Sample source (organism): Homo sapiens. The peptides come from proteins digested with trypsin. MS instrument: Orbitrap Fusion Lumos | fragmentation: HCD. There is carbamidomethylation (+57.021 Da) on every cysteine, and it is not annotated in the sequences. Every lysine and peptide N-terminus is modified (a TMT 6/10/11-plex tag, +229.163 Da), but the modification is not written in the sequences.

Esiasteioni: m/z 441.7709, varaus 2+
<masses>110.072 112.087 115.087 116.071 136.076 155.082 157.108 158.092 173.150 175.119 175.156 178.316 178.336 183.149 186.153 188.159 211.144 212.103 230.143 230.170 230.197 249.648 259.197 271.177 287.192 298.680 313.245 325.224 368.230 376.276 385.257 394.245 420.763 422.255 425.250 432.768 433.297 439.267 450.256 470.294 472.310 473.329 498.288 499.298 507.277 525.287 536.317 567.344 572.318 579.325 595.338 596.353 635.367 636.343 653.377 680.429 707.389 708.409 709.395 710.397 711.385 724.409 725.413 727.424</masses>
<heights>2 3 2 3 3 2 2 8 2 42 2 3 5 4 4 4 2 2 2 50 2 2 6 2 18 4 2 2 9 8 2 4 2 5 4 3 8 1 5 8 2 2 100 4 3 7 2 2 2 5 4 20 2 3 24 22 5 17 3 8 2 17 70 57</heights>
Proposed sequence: GPGGPLR (prob. 95%)
Modifications: only the fixed ones
Chemical formula: C36[13C]4H68N11[15N]O10
Theoretical neutral mass: 881.5286 Da
Mass error: -1.5 ppm
Species: Homo sapiens
Observed mass: 881.527 Da
Order not fixed by the main ion series: none
Assignments: 112.087 Imm-R-NH3, 157.108 y1-H2O, 158.092 y1-NH3, 175.119 y1, 212.103 internal PGG, 230.170 intact tag, 259.197 a1, 271.177 y2-NH3, 287.192 b1, 298.680 y6 2+, 368.230 y3-NH3, 385.257 y3, 425.250 y4-NH3, 432.768 precursor-H2O 2+, 470.294 a4, 498.288 b4, 499.298 y5, 567.344 a5, 579.325 y6-NH3, 595.338 b5, 596.353 y6